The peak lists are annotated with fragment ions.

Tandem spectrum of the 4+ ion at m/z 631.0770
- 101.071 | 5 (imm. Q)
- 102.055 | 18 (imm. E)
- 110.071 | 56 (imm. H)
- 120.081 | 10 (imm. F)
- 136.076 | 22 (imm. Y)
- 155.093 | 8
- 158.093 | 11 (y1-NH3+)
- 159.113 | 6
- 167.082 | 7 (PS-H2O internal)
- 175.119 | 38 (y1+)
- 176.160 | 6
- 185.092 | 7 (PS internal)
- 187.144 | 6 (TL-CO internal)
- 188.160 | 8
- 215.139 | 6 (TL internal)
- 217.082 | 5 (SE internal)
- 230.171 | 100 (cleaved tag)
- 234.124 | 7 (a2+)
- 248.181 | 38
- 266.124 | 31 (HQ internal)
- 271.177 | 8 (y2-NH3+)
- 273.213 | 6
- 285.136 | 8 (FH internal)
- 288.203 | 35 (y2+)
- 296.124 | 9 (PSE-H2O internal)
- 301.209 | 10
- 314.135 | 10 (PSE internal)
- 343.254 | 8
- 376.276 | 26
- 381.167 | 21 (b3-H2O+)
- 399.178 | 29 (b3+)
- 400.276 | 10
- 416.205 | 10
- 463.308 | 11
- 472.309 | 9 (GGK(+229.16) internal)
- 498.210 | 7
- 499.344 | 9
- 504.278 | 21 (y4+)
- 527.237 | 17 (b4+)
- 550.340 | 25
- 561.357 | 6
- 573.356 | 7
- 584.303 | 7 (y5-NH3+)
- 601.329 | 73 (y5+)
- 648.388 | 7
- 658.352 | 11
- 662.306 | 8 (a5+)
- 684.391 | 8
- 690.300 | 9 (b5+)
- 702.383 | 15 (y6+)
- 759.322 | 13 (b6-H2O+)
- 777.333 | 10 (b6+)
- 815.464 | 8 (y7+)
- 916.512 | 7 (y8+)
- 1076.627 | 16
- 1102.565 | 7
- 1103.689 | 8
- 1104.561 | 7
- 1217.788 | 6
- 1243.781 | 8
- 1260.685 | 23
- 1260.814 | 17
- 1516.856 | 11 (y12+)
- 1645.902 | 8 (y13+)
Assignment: NFHQYSVEGGK(+229.16)ETLTPSELR
Probability correct: 99%
Modified residues: a TMT 6/10/11-plex tag on K11 | Molecular formula: C108[13C]4H174N29[15N]O36 | Calculated mass: 2520.2812 Da | Intensity explained: 68% | Cleavages seen: 13 of 19 | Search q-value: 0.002 | Protein: Protein S100-A14 (S100A14, Q9HCY8) | Measured neutral mass: 2520.279 Da

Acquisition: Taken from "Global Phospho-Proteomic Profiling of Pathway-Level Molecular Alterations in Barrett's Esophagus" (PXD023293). Sampled organism(s): Homo sapiens. Experimental condition: material: esophageal biopsy; multiplexed: Barrett's esophagus, paired adjacent normal and non-Barrett's control biopsies. Digestion was done with trypsin. Instrument used: Q Exactive HF-X. Fragment m/z values are singly charged equivalents where a charge could be assigned, and as recorded otherwise.